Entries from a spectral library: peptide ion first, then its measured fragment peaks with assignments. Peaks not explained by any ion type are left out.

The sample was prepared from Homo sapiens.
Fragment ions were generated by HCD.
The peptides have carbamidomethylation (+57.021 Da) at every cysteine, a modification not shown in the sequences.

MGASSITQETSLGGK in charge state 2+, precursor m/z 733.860
(104.0529, 20) = imm. M,
(129.1018, 23) = y1-H2O,
(130.0857, 12) = y1-NH3,
(147.1124, 29) = y1,
(189.0687, 48) = b2,
(260.1055, 33) = b3,
(261.1550, 31) = y3,
(329.1239, 9) = b4-H2O,
(347.1369, 12) = b4,
(374.2370, 11) = y4,
(461.2707, 12) = y5,
(529.2467, 12) = b6-H2O,
(562.3148, 20) = y6,
(691.3641, 22) = y7,
(802.3909, 6) = y8-NH3,
(819.4130, 16) = y8,
(920.4658, 100) = y9,
(1033.5532, 25) = y10,
(1120.5769, 22) = y11,
(1207.6195, 27) = y12
Confidence: very strong

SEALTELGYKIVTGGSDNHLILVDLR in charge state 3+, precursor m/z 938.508
(110.0720, 9) = imm. H,
(136.0762, 17) = imm. Y,
(157.1341, 3) = internal AL-CO,
(158.0930, 4) = y1-NH3,
(175.1195, 14) = y1,
(185.1292, 3) = internal AL,
(189.0877, 9) = a2,
(197.1293, 2) = internal LT-H2O,
(215.1396, 3) = internal LT,
(217.0827, 25) = b2,
(231.0981, 3) = internal TE,
(270.1087, 4) = b3-H2O,
(271.1768, 7) = y2-NH3,
(288.1198, 26) = b3,
(288.2038, 100) = y2,
(292.1667, 2) = internal YK,
(344.1831, 3) = internal LTE,
(383.1949, 2) = b4-H2O,
(401.2045, 5) = b4,
(403.2318, 7) = y3,
(462.2739, 6) = internal LGYK,
(613.2838, 6) = b6-H2O,
(615.3849, 16) = y5,
(631.2931, 2) = b6,
(694.3751, 2) = b13-H2O^2+,
(728.4698, 22) = y6,
(755.4114, 2) = y14^2+,
(783.3852, 2) = b8-H2O,
(841.5551, 15) = y7,
(925.5321, 3) = y17^2+,
(986.9862, 4) = b19^2+,
(987.4807, 5) = b19^2+ isotope,
(1035.5685, 3) = y19^2+,
(1092.6522, 6) = y9,
(1205.6439, 3) = b11,
(1408.7592, 5) = y13,
(1509.8082, 7) = y14,
(1608.8752, 5) = y15
Confidence: very strong

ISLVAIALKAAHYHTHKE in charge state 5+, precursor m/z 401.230
(102.0554, 6) = imm. E,
(110.0716, 16) = imm. H,
(136.0758, 8) = imm. Y,
(143.1180, 15) = internal VA-CO,
(148.0604, 8) = y1,
(157.1336, 49) = internal AI-CO,
(171.1128, 17) = internal VA,
(173.1285, 100) = a2,
(183.1127, 5) = b2-H2O,
(185.1286, 20) = internal AI,
(185.1647, 14) = internal LV-CO,
(201.1233, 32) = b2,
(213.1594, 6) = internal LV,
(242.1866, 4) = internal LK,
(256.1658, 7) = internal AIA,
(266.1618, 6) = internal HK,
(276.1557, 18) = y2,
(284.1971, 6) = internal LVA,
(296.1972, 10) = b3-H2O,
(300.1932, 6) = internal SLV,
(314.2076, 6) = b3,
(326.1651, 4) = y5^2+,
(355.2334, 4) = internal VAIA,
(371.2291, 8) = internal SLVA,
(384.2614, 4) = internal ALKA,
(407.6944, 5) = y6^2+,
(413.2153, 9) = y3,
(469.2499, 15) = y12^3+,
(506.9434, 8) = y13^3+,
(507.2789, 10) = y13^3+ isotope,
(514.2609, 7) = y4,
(530.6234, 11) = y14^3+,
(547.2620, 12) = y9^2+,
(563.6451, 8) = y15^3+,
(602.3075, 4) = y10-H2O^2+,
(611.3101, 22) = y10^2+,
(651.3204, 8) = y5,
(667.8520, 12) = y11^2+,
(694.3657, 4) = y12-H2O^2+,
(703.3703, 31) = y12^2+,
(759.9131, 11) = y13^2+,
(795.4271, 8) = y14^2+,
(814.3839, 8) = y6,
(951.4429, 4) = y7,
(1093.5184, 7) = y9
Confidence: very strong

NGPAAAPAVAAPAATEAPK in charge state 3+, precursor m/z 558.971
(129.1033, 17) = y1-H2O,
(130.0873, 8) = y1-NH3,
(141.1031, 10) = internal PA-CO,
(147.1138, 17) = y1,
(169.0984, 18) = internal PA,
(240.1360, 16) = internal PAA,
(244.1671, 16) = y2,
(268.1666, 5) = internal PAV,
(311.1728, 7) = internal PAAA,
(315.2043, 9) = y3,
(323.1359, 6) = b4-NH3,
(339.2026, 6) = internal APAV,
(341.1828, 5) = internal PAAT,
(392.7162, 52) = y8^2+,
(394.1736, 13) = b5-NH3,
(410.2423, 10) = internal PAVAA,
(411.1974, 5) = b5,
(465.2089, 18) = b6-NH3,
(470.2262, 8) = internal PAATE,
(482.2393, 13) = b6,
(541.2630, 18) = internal PAATEA,
(545.2974, 8) = y5,
(616.3343, 17) = y6,
(632.3192, 10) = b8-H2O,
(633.3076, 15) = b8-NH3,
(650.3292, 31) = b8,
(687.3690, 18) = y7,
(749.3990, 18) = b9,
(784.4252, 100) = y8,
(803.4076, 5) = b10-NH3,
(820.4335, 8) = b10,
(855.4626, 13) = y9,
(926.5021, 18) = y10
Confidence: very strong